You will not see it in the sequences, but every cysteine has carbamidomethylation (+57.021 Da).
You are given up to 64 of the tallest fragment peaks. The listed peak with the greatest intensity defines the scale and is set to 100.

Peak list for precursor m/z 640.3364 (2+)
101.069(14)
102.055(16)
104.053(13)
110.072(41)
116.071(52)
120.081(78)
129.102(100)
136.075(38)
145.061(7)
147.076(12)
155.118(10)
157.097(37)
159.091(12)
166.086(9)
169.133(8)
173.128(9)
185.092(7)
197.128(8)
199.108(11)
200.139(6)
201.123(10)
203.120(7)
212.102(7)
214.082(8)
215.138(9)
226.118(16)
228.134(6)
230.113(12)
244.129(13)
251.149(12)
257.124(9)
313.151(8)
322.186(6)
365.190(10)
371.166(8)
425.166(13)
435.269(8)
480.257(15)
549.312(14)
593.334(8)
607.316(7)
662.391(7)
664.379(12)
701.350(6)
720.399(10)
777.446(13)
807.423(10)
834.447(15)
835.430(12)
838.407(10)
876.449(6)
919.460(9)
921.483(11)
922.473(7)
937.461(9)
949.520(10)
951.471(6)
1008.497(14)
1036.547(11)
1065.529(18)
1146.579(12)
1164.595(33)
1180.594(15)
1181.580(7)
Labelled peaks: 116.071 [y1], 230.113 [y2], 480.257 [y4], 593.334 [y5], 664.379 [y6], 949.520 [y9], 1036.547 [y10], 1180.594 [y12], 157.097 [b2], 244.129 [b3], 937.461 [b10], 1164.595 [b12], 212.102 [y2-H2O], 226.118 [b3-H2O], 313.151 [b4-H2O], 919.460 [b10-H2O], 1146.579 [b12-H2O], 129.102 [a2], 145.061 [int. GS], 200.139 [int. LN-CO], 228.134 [int. LN], 251.149 [int. LH], 322.186 [int. ALH], 365.190 [int. HLN], 435.269 [int. IALH], 110.072 [imm(H)]
Putative peptide: VGSSGDIALHLNP, 99%
Theoretical neutral mass: 1278.6568 Da
Precursor mass error: +1.1 ppm
Matched intensity: 50%
Source protein: Galectin-4 (Lgals4, Q8K419)
Position in protein: 231-243
Organism: Mus musculus
Stretches of unproven order: G5-I7

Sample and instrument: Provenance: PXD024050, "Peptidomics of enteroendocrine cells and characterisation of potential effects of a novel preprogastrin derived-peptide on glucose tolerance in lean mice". The sample was taken from Mus musculus. Protease digestion: not performed. Mass spectrometer: Q Exactive.